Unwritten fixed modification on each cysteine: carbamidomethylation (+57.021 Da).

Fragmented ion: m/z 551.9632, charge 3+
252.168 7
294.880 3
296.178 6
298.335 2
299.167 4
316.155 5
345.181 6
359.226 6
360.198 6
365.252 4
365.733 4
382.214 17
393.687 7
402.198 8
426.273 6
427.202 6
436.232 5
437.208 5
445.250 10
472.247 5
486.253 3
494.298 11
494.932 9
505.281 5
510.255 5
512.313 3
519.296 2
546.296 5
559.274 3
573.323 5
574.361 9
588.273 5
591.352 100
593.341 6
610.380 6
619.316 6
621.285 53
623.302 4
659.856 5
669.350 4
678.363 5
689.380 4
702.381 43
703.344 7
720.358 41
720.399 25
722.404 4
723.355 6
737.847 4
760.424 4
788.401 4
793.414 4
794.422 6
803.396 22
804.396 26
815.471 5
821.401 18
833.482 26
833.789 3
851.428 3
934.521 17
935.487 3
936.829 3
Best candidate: KETFDVTLEPLSFK
How sure: 90%
Matched intensity: 60%
Annotation:
mz,ion
296.178,y5^2
402.198,b7-18^2
494.298,y4
546.296,parent-17^3
591.352,y5
621.285,b5
702.381,y6-18
703.344,b6-17
720.358,b6
720.399,y6
793.414,a7
803.396,b7-18
815.471,y7-18
821.401,b7
833.482,y7
934.521,y8

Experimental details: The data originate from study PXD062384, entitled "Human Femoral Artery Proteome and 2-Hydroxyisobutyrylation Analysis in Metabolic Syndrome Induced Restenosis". The biological material was derived from Homo sapiens. Proteins were cut into peptides with trypsin. The experiment used timsTOF Pro as its mass spectrometer. Charge deconvolution was applied to those fragments whose charge was readable.